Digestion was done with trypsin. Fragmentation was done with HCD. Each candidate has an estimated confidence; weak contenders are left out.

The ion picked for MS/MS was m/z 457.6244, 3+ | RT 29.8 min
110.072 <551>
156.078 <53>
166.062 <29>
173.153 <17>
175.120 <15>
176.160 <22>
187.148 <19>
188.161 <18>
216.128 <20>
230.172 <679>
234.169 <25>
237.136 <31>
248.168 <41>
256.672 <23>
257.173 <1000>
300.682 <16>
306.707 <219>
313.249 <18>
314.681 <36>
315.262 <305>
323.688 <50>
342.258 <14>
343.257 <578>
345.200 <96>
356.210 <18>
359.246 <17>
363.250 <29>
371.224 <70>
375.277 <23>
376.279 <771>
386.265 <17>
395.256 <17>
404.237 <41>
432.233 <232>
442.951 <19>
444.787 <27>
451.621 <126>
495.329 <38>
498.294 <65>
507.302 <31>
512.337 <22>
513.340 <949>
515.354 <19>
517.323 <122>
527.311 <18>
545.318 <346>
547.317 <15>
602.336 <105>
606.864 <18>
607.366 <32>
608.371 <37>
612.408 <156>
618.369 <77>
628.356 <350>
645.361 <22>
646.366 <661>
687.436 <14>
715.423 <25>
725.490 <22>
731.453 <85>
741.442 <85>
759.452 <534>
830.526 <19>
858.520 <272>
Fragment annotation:
110.072 immonium H
230.172 intact tag
237.136 internal VH
257.173 y2^2
306.707 y3^2
345.200 b1
363.250 y4^2
376.279 y1
404.237 a2
432.233 b2
451.621 p-H2O^3
495.329 y2-H2O
498.294 b7^2
513.340 y2
517.323 a3
527.311 b3-H2O
545.318 b3
612.408 y3
618.369 a4
628.356 b4-H2O
646.366 b4
725.490 y4
731.453 a5
741.442 b5-H2O
759.452 b5
830.526 a6
858.520 b6
Putative IDs:
- [+229.1629]-DSLTLVHK[+229.1629], probability 99%
Molecular formula: C56[13C]8H109N13[15N]2O17 | Matched intensity: 80%